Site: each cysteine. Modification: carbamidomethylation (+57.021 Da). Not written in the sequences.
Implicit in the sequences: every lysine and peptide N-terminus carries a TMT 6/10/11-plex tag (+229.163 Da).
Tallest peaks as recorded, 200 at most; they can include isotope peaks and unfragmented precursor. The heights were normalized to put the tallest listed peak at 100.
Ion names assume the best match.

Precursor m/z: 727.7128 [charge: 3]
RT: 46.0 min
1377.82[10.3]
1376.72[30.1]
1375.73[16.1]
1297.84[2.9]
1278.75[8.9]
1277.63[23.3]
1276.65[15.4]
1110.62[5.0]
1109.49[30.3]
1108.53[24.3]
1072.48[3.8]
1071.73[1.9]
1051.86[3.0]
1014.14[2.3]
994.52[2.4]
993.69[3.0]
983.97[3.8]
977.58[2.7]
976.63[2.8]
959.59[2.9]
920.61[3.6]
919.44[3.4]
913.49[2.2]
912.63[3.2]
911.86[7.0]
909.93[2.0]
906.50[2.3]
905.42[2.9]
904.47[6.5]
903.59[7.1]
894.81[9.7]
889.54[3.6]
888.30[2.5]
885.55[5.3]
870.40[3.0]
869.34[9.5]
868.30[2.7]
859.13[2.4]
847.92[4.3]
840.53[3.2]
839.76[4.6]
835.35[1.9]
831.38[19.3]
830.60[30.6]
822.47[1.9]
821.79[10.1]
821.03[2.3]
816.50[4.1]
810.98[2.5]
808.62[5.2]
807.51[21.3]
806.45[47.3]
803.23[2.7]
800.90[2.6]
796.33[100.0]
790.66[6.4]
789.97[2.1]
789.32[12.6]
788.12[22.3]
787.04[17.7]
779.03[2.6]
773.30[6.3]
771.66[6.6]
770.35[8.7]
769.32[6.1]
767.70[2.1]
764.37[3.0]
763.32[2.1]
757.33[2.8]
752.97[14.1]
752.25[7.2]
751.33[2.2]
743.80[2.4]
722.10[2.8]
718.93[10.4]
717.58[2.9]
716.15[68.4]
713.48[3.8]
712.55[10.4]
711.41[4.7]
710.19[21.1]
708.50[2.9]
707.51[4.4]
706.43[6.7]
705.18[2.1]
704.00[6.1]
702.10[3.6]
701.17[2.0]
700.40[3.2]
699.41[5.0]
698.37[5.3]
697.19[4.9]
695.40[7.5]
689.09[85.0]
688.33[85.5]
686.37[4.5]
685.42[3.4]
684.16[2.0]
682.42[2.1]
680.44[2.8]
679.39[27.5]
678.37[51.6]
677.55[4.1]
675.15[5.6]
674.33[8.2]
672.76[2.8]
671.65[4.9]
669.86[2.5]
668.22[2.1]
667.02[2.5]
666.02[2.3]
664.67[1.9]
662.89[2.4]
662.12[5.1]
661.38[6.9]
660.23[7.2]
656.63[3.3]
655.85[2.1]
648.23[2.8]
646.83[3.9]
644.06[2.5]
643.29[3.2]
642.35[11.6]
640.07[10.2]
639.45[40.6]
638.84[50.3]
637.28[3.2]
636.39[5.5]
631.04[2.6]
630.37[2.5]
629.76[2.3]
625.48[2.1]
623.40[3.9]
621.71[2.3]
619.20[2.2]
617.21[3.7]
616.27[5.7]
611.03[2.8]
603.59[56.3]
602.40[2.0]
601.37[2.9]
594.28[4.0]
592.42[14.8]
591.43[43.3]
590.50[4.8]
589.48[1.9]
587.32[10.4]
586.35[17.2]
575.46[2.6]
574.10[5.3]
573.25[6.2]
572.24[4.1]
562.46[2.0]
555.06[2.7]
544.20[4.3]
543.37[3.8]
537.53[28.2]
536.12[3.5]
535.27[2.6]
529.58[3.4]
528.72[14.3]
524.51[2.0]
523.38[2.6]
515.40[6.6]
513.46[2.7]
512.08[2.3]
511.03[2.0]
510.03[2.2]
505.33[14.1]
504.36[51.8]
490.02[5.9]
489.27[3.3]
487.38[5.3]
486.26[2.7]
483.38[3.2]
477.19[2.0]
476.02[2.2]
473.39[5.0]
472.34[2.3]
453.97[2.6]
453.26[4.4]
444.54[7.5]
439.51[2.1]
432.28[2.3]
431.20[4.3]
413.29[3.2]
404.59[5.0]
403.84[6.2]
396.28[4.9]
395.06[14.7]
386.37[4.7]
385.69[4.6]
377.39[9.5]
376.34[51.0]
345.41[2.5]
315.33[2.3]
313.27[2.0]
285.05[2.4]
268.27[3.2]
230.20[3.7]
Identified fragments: 376.34 -> y(1)+; 377.39 -> y(1)+ isotope; 504.36 -> y(2)+; 505.33 -> y(2)+ isotope; 515.40 -> b(2)+; 537.53 -> y(8)++; 591.43 -> y(3)+; 592.42 -> y(3)+ isotope; 603.59 -> b(8)++; 638.84 -> b(9)++; 678.37 -> y(4)+; 679.39 -> y(4)+ isotope; 688.33 -> b(10)++; 710.19 -> y(11)++; 787.04 -> b(12)-H2O++; 796.33 -> b(12)++; 806.45 -> y(5)+; 807.51 -> y(5)+ isotope; 830.60 -> b(13)-H2O++; 976.63 -> y(7)+; 1108.53 -> b(7)+; 1276.65 -> b(9)+; 1375.73 -> b(10)+
Candidates, best first:
#1 WVTFDDDPAVQSSQK (0.99)
PTMs: only the fixed ones
Molecular formula: C92[13C]8H151N21[15N]2O31
Theoretical neutral mass: 2180.1155 Da
Error: +0.5 ppm
Matched intensity: 43%
Bond coverage: 10 of 14
From protein: Stonin-1 (STON1, Q9Y6Q2)
Location: 9-23
Measured neutral mass: 2180.117 Da
Residues whose order the peaks leave open: W1-V2, T3-F4

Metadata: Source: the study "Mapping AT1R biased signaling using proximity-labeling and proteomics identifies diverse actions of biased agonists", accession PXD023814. The analysed material came from Homo sapiens. Sample details: material: cells (streptavidin-enriched proximity-labeled proteins); genotype: doxycycline-inducible AT1R-APEX overexpression; extract: biotin-streptavidin enrichment; method: TMT multiplexed labeling, Orbitrap. Digested with trypsin. Fragment ions were generated by CID. Fragment m/z values are accurate only to about 0.5.